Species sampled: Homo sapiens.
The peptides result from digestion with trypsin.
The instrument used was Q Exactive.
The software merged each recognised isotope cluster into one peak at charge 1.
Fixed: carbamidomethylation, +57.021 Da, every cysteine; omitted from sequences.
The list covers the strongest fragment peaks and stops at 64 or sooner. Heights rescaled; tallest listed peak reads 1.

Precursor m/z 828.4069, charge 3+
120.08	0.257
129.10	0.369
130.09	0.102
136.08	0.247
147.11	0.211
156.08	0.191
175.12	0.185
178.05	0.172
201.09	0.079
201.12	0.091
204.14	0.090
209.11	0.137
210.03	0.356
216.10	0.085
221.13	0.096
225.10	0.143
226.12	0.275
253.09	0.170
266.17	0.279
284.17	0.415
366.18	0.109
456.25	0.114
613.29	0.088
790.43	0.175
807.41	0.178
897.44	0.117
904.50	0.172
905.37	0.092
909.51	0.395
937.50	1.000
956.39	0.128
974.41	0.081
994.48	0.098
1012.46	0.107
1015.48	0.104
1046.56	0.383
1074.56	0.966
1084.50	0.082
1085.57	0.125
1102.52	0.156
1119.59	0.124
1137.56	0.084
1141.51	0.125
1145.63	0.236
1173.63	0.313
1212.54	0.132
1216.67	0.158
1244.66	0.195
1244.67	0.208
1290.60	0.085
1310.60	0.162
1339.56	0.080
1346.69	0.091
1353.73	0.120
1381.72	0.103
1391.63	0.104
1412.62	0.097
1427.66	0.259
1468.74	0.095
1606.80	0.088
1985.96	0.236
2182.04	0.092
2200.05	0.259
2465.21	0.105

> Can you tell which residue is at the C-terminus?
Residue: lysine (K).

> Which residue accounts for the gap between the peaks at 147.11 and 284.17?
Observed difference: 137.06. Matching residue: histidine (H). Residue mass: 137.06.

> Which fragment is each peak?
147.11 → y1 +K
284.17 → y2 +H
613.29 → y5 +DVD
1015.48 → y9
1102.52 → y10 +S
1310.60 → y12 +AH
136.08 → b2(2+) +RN
790.43 → b7
937.50 → b8 +F
1074.56 → b9 +H
1173.63 → b10 +V
1244.66 → b11 +A
1381.72 → b12 +H
1468.74 → b13 +S
1985.96 → b18
2200.05 → b20 +VD
129.10 → y1-H2O
130.09 → y1-NH3
266.17 → y2-H2O
1084.50 → y10-H2O
2182.04 → b20-H2O
909.51 → a8
1046.56 → a9
1145.63 → a10
1216.67 → a11
1353.73 → a12
201.12 → int. SL
209.11 → int. AH
216.10 → int. NT
225.10 → int. HS
253.09 → int. DH
120.08 → F immonium

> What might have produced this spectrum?
RNTLFGTFHVAHSSSLDDVDHK (very high)